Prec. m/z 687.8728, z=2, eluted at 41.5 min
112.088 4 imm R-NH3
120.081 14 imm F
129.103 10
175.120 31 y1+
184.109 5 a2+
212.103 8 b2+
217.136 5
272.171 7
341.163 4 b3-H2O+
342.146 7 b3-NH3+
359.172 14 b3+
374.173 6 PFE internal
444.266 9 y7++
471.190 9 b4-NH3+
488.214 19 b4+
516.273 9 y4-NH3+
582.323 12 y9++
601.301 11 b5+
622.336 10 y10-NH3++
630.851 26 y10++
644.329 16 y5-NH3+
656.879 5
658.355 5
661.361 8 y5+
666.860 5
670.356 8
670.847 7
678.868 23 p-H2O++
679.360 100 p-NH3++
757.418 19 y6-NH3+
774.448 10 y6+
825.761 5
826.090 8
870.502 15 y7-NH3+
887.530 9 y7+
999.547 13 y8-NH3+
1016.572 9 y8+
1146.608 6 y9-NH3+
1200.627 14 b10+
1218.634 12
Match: NPFEIIQAMRR, probability 99%
Chemical formula: C60H99N19O16S; Backbone bonds with an ion: 7 of 10; Order taken from the database: Q7-R10

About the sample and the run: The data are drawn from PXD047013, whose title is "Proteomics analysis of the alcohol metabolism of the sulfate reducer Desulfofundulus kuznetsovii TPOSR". The sample was sourced from Desulfofundulus sp. TPOSR. The sample: strain: TPOSR (DSM 110707); genome: GCF_011393055.1; material: cells; treatment: lactate (20 mM) as electron donor; time: mid-exponential phase. Protein cleavage by trypsin. Instrument = Orbitrap Exploris 480; fragmentation = HCD.